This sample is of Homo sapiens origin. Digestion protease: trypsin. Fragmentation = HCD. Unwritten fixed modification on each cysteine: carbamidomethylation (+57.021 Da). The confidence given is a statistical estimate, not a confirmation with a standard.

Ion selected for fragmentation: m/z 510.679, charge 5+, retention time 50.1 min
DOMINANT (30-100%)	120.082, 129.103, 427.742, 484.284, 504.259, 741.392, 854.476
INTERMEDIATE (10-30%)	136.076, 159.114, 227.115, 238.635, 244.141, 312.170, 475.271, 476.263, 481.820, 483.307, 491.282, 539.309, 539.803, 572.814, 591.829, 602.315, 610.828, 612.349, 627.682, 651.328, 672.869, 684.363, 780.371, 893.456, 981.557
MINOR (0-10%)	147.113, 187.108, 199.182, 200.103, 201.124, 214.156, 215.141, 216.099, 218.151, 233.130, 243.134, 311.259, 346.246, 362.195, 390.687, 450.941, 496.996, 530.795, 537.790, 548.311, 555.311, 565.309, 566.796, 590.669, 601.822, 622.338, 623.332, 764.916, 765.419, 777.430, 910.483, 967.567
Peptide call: SRPYFELKAQFSQILEEHKAK (0.99)
Chemical formula: C117H181N31O33
Calculated monoisotopic mass: 2548.3438 Da
Bonds covered: 17 of 20
Protein match: SH3 domain-binding protein 5-like (SH3BP5L, Q7L8J4)
Position in protein: 222-242
Organism: Homo sapiens
Order not shown by the fragments: S1-R2, P3-Y4, A9-Q10
Identified fragments: [(120.082, "Imm-F"), (504.259, "b4"), (741.392, "y6"), (427.742, "y7^2"), (854.476, "y7"), (484.284, "y8^2"), (129.103, "y1-H2O"), (610.828, "b10^2"), (539.803, "y9-NH3^2"), (893.456, "b7"), (651.328, "b5"), (780.371, "b6"), (539.309, "y9-H2O^2"), (476.263, "a4"), (612.349, "y5"), (244.141, "b2"), (227.115, "b2-NH3"), (136.076, "Imm-Y"), (684.363, "b11^2"), (483.307, "y4"), (591.829, "y10^2"), (602.315, "b10-NH3^2"), (475.271, "internal-KAQF"), (623.332, "a5"), (765.419, "y13^2 M+1"), (967.567, "y8"), (216.099, "internal-SQ"), (346.246, "y3"), (390.687, "b6^2"), (590.669, "y15^3"), (548.311, "y9^2"), (764.916, "y13^2"), (147.113, "y1"), (362.195, "y6-H2O^2"), (215.141, "internal-EL-CO"), (243.134, "internal-EL"), (218.151, "y2"), (200.103, "internal-AQ"), (201.124, "y2-NH3"), (537.790, "b9-H2O^2"), (601.822, "b10-H2O^2")]